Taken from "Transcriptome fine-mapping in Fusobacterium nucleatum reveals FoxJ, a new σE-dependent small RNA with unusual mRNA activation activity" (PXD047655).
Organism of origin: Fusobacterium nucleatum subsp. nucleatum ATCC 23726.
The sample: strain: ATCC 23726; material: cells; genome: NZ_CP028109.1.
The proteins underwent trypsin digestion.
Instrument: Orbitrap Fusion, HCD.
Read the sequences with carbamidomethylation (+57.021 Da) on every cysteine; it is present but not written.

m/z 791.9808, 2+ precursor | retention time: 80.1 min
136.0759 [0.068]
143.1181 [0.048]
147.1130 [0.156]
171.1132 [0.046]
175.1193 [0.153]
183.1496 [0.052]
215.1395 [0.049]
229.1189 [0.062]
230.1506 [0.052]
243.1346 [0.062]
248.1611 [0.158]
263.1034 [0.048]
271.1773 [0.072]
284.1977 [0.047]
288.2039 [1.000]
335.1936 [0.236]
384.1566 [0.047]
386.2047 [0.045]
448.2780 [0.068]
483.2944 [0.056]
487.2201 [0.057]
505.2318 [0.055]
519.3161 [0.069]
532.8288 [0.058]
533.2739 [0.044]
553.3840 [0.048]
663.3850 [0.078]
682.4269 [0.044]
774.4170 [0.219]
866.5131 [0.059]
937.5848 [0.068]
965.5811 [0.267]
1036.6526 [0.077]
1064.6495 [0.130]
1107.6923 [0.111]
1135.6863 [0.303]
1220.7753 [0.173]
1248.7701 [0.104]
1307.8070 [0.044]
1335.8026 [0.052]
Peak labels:
y1: 147.1130
y2: 248.1611
y3: 335.1936
y4: 448.2780
y5: 519.3161
b2: 171.1132
b3: 284.1977
b5: 553.3840
b6: 682.4269
b8: 866.5131
b9: 965.5811
b9++: 483.2944
b10: 1064.6495
b10++: 532.8288
b11: 1135.6863
b12: 1248.7701
b13: 1335.8026
y2-H2O: 230.1506
a2: 143.1181
a9: 937.5848
a10: 1036.6526
a11: 1107.6923
a12: 1220.7753
a13: 1307.8070
Candidates, best first: {"GIILREPSVVAISTK": "99%"}
Modified residues: none; Chemical formula: C71H127N19O21; Error: +1.0 ppm; Matched intensity: 54%; Bonds covered: 11 of 14; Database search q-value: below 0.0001; Protein match: Cell shape-determining protein MreB (ppx, D5RDX3); Location: 39-53; Species: Fusobacterium nucleatum; Residues the ladder does not order: G1-I2, L4-R5, P7-S8